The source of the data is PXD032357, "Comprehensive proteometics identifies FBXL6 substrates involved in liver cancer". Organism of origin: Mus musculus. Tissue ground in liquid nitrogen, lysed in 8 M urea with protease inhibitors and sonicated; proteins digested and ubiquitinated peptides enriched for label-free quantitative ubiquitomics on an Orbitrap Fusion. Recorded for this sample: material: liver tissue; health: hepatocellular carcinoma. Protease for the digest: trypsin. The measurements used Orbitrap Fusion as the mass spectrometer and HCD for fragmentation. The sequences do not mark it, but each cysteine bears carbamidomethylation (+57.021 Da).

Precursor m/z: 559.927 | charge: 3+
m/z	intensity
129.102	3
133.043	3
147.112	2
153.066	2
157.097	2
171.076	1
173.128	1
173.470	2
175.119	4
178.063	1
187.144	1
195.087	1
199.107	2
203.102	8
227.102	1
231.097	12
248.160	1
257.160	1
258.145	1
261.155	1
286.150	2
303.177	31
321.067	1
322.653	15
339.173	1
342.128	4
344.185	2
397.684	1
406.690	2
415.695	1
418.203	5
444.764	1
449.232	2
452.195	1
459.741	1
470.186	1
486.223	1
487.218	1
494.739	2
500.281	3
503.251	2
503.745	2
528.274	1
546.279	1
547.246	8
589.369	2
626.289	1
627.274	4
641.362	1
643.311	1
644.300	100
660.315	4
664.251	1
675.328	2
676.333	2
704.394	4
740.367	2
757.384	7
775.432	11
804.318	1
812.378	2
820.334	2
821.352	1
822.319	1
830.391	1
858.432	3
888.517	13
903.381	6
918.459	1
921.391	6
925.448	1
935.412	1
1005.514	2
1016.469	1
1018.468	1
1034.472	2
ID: VGTK[+114.0429]CCTLPEDQR (prob. 99%)
Modifications: a diglycine remnant of ubiquitin on K4 | Formula: C66H112N22O25S2 | Calculated mass: 1676.7610 Da | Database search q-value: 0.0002 | Protein: Albumin (Alb, P07724) | Precursor neutral mass: 1676.759 Da | Residues whose order the peaks leave open: V1-G2
Fragment assignments: a2+ (129.102) | imm(C(cam)) (133.043) | b2+ (157.097) | y1+ (175.119) | int(PE-CO) (199.107) | int(PE) (227.102) | b3+ (258.145) | y2-NH3+ (286.150) | y2+ (303.177) | int(CC) (321.067) | y5++ (322.653) | int(PED) (342.128) | y3+ (418.203) | b7-H2O++ (452.195) | int(PEDQ) (470.186) | b4+ (500.281) | y4+ (547.246) | y5-H2O+ (626.289) | y5-NH3+ (627.274) | y5+ (644.300) | b5+ (660.315) | int(TK[+114.0429]CC) (664.251) | y6+ (757.384) | b6+ (820.334) | y7+ (858.432) | b7-H2O+ (903.381) | b7+ (921.391) | b8-H2O+ (1016.469) | y8+ (1018.468) | b8+ (1034.472)